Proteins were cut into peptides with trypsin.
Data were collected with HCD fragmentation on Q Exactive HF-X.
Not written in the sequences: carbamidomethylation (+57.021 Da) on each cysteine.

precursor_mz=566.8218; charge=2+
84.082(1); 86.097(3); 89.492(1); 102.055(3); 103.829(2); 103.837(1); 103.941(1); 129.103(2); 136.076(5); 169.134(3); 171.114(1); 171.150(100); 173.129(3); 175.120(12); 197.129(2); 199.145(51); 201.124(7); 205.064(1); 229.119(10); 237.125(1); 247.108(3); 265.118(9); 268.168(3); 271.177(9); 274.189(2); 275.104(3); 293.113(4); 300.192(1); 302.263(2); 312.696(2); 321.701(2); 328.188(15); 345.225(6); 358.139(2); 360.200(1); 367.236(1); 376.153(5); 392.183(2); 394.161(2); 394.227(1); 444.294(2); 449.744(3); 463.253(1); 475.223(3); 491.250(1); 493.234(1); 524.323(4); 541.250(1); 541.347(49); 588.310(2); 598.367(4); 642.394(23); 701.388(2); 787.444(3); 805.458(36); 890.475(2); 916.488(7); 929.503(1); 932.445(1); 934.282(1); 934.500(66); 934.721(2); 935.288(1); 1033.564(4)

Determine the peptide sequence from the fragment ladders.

Given a precursor m/z of 566.8218 and a charge of 2+, the neutral mass equals 1131.629 Da.

Beginning at water plus a proton (19.018), read the y ions from the C-terminus:
y1 175.120: +156.102 = R
y2 274.189: +99.069 = V
y3 345.225: +71.036 = A
y4 444.294: +99.069 = V
y5 541.347: +97.053 = P
y6 642.394: +101.047 = T
y7 805.458: +163.064 = Y
y8 934.500: +129.042 = E
y9 1033.564: +99.064 = V
Taking the last y ion from MH+ leaves 99.07 = V

Stepping through the b ions from the N-terminus, beginning from a proton (1.007):
b2 199.145: +198.138 = a gap consistent with V + V
b3 328.188: +129.043 = E
b4 491.250: +163.062 = Y

Record: peptide VVEYTPVAVR, matched; mass 1131.629 Da, calculated.

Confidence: almost certain
Marked peaks: 102.06 (immonium E) | 136.08 (immonium Y) | 169.13 (internal PV-CO) | 171.11 (internal VA) | 171.15 (a2) | 175.12 (y1) | 197.13 (internal PV) | 199.15 (b2) | 201.12 (internal VE-CO) | 229.12 (internal VE) | 237.13 (internal YT-CO) | 247.11 (internal YT-H2O) | 265.12 (internal YT) | 268.17 (internal PVA) | 271.18 (y5++) | 274.19 (y2) | 275.10 (internal EY-H2O) | 293.11 (internal EY) | 300.19 (a3) | 312.70 (y6-H2O++) | 321.70 (y6++) | 328.19 (b3) | 345.23 (y3) | 367.24 (internal PVAV) | 376.15 (internal EYT-H2O) | 392.18 (internal VEY) | 394.16 (internal EYT) | 394.23 (y7-H2O++) | 444.29 (y4) | 463.25 (a4) | 491.25 (b4) | 493.23 (internal VEYT) | 524.32 (y5-NH3) | 541.35 (y5) | 642.39 (y6) | 787.44 (y7-H2O) | 805.46 (y7) | 916.49 (y8-H2O) | 934.50 (y8) | 1033.56 (y9)